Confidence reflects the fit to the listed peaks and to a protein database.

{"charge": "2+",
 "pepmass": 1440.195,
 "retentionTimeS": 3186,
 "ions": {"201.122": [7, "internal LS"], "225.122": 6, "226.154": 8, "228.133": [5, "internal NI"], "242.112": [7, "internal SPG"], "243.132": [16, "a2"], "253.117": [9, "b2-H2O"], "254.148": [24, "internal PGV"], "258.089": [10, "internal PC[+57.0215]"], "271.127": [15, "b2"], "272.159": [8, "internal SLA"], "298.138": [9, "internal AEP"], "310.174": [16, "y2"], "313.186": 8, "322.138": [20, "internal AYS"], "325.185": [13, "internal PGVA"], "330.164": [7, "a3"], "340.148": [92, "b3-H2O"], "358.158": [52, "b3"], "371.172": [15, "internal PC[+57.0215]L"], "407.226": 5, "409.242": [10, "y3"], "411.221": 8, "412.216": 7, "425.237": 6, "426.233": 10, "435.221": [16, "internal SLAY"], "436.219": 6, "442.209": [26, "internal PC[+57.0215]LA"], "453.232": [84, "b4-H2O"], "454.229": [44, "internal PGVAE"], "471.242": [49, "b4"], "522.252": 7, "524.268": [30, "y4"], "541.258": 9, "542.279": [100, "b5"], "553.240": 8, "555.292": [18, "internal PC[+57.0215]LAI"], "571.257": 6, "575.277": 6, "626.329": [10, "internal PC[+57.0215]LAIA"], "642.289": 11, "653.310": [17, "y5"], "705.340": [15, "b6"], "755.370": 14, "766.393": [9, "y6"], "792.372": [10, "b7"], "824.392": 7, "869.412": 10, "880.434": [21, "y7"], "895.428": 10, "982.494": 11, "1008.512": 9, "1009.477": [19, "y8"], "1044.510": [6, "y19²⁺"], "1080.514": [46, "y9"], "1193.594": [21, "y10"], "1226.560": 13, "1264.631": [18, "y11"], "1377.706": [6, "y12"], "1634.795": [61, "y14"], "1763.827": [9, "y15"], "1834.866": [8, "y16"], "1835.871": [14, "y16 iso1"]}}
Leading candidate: [+42.0106]-DLSLAYSPGVAEPC[+57.0215]LAIAENIEDVYK [probable]
Mods: acetylation on the N-terminus and carbamidomethylation on C14; Intensity explained: 84%; Protein match: Malate dehydrogenase (Oxaloacetate-decarboxylating) (NADP(+))., Phosphate acetyltransferase (Fjoh_1651, A5FJD9); Position in protein: 35-60; Observed mass: 2878.375 Da; Order not shown by the fragments: D1-L2, P8-V10, P13-C14, Y25-K26

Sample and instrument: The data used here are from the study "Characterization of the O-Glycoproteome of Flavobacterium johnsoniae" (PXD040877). Species: Flavobacterium johnsoniae UW101. Conditions of this sample: strain: UW101; material: soluble fraction; extract: SDS-PAGE gel bands, trypsin digest. The proteins underwent trypsin digestion. For these measurements the instrument was Orbitrap Fusion Lumos.